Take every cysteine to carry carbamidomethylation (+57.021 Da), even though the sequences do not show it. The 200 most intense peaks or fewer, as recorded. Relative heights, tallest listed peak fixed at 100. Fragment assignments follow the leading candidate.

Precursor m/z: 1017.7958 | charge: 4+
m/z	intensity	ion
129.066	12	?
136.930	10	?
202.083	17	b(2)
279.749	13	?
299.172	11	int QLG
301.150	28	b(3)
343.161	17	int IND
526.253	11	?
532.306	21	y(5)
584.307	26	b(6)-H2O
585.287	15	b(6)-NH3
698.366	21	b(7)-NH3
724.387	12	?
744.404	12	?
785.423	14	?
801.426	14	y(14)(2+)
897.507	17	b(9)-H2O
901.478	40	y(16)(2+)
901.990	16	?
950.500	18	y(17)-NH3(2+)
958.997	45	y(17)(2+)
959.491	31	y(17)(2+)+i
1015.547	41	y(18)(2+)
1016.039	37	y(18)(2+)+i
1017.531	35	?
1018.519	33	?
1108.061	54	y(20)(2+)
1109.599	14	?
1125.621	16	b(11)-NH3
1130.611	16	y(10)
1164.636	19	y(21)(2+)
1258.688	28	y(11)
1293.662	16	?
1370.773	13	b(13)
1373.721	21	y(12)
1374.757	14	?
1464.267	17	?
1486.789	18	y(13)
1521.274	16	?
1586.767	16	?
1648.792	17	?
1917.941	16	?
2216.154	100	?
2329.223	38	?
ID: NSVTSLLSIINDLLEQLGQLDTVDLN(deam)KLNEIEGTLNK [fairly confident]
Chemical formula: C176H299N45O64
Explained intensity: 57%
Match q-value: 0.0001
Source protein: Laminin subunit gamma-1 (LAMC1, P11047)
Residues: 1508-1544
Observed mass: 4067.154 Da
Stretches of unproven order: N1-S2, T4-L13, L14-Q16, G18-Q19, T22-V23, L28-E32, G33-K37

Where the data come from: The sample originates from Homo sapiens. Sample details: material: laser-microdissected glomeruli (FFPE kidney biopsy). The protease here was trypsin.